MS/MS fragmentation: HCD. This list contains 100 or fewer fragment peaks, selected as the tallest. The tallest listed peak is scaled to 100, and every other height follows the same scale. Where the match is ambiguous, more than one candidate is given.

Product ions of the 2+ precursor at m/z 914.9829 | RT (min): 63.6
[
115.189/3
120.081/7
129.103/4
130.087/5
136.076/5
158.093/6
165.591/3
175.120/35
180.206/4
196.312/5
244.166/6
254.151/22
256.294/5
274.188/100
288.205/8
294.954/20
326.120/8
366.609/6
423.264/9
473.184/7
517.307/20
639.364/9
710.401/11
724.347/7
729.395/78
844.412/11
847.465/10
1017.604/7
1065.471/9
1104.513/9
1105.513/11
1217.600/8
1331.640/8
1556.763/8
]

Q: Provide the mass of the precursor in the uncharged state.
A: 1827.951 Da. Working: subtract the proton mass 1.00728 from the m/z, then multiply by 2.

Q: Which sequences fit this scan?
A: LGTLLNLMEDPDKDVR (prob. 99%)

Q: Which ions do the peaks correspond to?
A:
- y1-NH3, 158.093
- y1, 175.120
- a3, 244.166
- b3-H2O, 254.151
- y2, 274.188
- y4, 517.307
- y6, 729.395
- y7, 844.412
- y9, 1104.513
- y9 13C, 1105.513
- y10, 1217.600
- y11, 1331.640

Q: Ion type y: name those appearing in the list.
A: y1, y2, y4, y6, y7, y9, y10 and y11.

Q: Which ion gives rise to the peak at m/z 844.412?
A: The peak at m/z 844.412 is y7: the last 7 residues (DPDKDVR), charge 1+.

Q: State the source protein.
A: Serine/threonine-protein kinase ATR (ATR, Q13535), residues 806 to 821.